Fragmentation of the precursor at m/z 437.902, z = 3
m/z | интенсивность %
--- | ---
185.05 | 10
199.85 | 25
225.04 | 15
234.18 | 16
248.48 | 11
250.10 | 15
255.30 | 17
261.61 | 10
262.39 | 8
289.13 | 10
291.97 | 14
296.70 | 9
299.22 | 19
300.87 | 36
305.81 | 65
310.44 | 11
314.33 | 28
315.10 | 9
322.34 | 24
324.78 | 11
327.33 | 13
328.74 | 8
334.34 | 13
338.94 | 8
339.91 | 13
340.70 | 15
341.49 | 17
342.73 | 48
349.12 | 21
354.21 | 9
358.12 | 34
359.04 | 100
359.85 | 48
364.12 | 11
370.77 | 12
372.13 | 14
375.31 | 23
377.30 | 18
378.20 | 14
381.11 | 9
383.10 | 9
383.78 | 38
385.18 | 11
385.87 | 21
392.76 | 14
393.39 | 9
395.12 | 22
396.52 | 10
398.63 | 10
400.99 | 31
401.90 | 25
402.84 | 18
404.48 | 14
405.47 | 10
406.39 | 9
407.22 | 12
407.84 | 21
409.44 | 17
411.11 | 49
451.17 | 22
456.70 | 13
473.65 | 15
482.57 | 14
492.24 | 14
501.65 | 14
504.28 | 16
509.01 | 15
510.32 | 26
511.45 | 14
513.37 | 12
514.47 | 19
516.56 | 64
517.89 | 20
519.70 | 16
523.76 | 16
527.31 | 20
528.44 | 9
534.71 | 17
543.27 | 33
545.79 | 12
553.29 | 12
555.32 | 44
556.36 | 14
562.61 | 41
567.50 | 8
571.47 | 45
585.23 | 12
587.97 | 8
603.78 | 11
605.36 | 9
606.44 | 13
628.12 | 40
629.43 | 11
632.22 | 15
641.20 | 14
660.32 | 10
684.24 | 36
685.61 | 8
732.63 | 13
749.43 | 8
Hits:
1) [+57.0215]-LKDLTSSDTFK (more likely than not)
Observed mass: 1310.684 Da
Peak assignments: {"299.22": "b2 or y5(2+)", "342.73": "y6(2+)", "358.12": "b6(2+)", "395.12": "y3", "527.31": "b4", "528.44": "b4+i", "571.47": "y10(2+)", "628.12": "b5", "684.24": "y6"}

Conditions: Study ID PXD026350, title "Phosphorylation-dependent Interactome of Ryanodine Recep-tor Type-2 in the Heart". Origin (species): Mus musculus. Experimental condition: material: heart ventricle lysate. The enzyme used for digestion was trypsin. The mass spectrometer used was LTQ Orbitrap Discovery, with CID as the fragmentation method. Fragments were measured at unit resolution, so match them within 0.5 m/z.